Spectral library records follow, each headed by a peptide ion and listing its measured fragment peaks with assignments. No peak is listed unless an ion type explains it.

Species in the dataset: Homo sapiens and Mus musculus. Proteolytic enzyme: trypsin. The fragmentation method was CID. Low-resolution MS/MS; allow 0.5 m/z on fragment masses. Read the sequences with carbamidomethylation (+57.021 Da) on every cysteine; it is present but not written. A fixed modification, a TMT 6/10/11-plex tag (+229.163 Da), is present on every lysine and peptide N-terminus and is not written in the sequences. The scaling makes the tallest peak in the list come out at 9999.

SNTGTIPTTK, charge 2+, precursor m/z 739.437
376.18/1057 [y1]
431.16/663 [b2]
477.09/820 [y2]
532.11/1178 [b3]
657.36/542 [y4-H2O]
672.24/486 [b5-H2O]
675.29/9999 [y4]
676.24/2307 [y4 iso1]
690.05/2306 [b5]
691.11/982 [b5 iso1]
730.61/6737 [prec-H2O 2+]
785.37/1575 [b6-H2O]
788.38/862 [y5]
803.25/5677 [b6]
946.48/788 [y7]
1001.45/519 [b8]
1047.56/549 [y8]
1102.50/798 [b9]
Confidence in the match: near certain